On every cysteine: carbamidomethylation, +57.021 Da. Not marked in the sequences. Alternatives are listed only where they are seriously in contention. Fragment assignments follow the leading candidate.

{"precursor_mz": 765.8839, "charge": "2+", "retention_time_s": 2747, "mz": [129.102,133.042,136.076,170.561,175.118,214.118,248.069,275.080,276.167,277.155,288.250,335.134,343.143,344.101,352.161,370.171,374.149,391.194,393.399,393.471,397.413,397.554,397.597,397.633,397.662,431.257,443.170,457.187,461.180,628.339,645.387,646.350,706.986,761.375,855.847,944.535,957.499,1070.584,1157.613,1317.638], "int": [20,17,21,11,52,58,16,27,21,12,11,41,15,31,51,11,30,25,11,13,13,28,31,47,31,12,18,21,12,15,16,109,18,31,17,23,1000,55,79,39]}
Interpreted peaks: 133.04 (immonium C(cam)), 175.12 (y1), 214.12 (b2), 248.07 (internal-CS), 275.08 (internal-NC), 276.17 (y2), 374.15 (b3), 443.17 (b4-H2O), 461.18 (b4), 628.34 (y5-H2O), 646.35 (y5), 761.38 (y6), 957.50 (y8), 1070.58 (y9), 1157.61 (y10), 1317.64 (y11)
Putative peptide: VNCSIPVDQLETR
Confidence: high
Chemical formula: C63H107N19O23S; Theoretical neutral mass: 1529.7508 Da; Bond coverage: 8 of 12; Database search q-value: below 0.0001; Order taken from the database: V1-N2, P6-V7, Q9-E11

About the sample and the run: Species: Schistosoma mansoni. Recorded for this sample: material: esophageal fragment of adult worm; time: adult, 45 days after mouse infection. enzyme=trypsin. MS instrument: Q Exactive HF.